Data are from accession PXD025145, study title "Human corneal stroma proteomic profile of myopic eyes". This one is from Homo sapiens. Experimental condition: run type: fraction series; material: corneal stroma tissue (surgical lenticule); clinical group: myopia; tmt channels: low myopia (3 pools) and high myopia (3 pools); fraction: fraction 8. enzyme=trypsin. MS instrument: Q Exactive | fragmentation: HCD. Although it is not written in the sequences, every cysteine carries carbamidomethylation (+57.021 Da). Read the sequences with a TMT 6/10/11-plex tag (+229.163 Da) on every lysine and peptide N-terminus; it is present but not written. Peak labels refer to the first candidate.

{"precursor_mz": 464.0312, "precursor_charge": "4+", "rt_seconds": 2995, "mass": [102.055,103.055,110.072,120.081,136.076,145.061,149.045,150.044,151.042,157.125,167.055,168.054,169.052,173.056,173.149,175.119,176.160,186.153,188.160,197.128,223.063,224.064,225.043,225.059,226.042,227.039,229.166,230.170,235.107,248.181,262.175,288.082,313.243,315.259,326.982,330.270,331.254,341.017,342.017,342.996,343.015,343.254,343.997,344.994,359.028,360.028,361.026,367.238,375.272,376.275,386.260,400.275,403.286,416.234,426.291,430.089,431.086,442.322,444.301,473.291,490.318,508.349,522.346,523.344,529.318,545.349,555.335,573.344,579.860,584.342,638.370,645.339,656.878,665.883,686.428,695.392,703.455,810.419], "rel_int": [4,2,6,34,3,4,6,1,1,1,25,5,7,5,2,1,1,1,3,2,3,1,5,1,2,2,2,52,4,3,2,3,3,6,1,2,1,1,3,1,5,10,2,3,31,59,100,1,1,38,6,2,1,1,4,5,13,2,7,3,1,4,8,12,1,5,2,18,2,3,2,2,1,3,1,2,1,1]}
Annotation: y1 +K at 376.28, y2 +F at 523.34, y2++ at 262.18, y3 +D at 638.37, y4 +G at 695.39, y5 +D at 810.42, y6++ +K at 584.34, b1 +I at 343.25, b2 +T at 444.30, b3 +E at 573.34, b4 +I at 686.43, b5++ +K at 522.35, b6++ +D at 579.86, b8++ +GD at 665.88, b2-H2O at 426.29, b3-H2O at 555.34, b8-H2O++ at 656.88, a1 at 315.26, a3 at 545.35, internal DGD at 288.08, internal KDGD at 645.34, immonium E at 102.06, immonium F at 120.08, cleaved tag at 230.17
Peptide call: ITEIKDGDFK
Probability: 0.99
Chemical formula: C76[13C]12H144N15[15N]3O24
Calculated mass: 1852.0914 Da
Precursor mass error: +2.3 ppm
Explained intensity: 39%
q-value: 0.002
Taxon: Homo sapiens
Neutral mass: 1852.096 Da
Stretches of unproven order: none